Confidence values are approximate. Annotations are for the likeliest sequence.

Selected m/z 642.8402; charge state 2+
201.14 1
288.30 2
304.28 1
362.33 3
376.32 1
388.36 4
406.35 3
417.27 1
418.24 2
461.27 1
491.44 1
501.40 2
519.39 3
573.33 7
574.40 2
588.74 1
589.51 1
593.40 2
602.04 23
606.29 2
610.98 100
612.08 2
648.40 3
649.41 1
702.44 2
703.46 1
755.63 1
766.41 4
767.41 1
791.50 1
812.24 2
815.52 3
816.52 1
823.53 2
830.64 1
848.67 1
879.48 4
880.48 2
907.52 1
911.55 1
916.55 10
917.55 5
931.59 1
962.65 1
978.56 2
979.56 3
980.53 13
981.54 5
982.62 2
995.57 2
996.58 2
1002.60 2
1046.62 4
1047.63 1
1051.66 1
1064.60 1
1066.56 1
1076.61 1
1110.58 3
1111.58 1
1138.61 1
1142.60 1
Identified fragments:
y6	766.41
y7 +I	879.48
b1 +(itraq8)-T	406.35
b2 +I	519.39
b3 +E	648.40
b6 +SLM(ox)	995.57
b7 +D	1110.58
b6-NH3	978.56
b3 iso1	649.41
y6 iso1	767.41
y7 iso1	880.48
b6 iso1	996.58
b7 iso1	1111.58
Potential peptides:
  (itraq8)-TIESLM(ox)DR (0.90)
PTMs: an iTRAQ 8-plex tag on the N-terminus and oxidation on M6; Precursor error: -3.1 ppm; Bonds covered: 5 of 7; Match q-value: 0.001; Neutral mass: 1283.666 Da

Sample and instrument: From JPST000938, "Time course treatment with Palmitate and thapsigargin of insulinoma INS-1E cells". In terms of species, the sample is from Rattus rattus. Sample details: material: INS-1E insulinoma cells; strain: INS-1E. Digestion was done with trypsin. Spectra were recorded on LTQ Orbitrap Velos using CID fragmentation. Fragment m/z values are accurate only to about 0.5.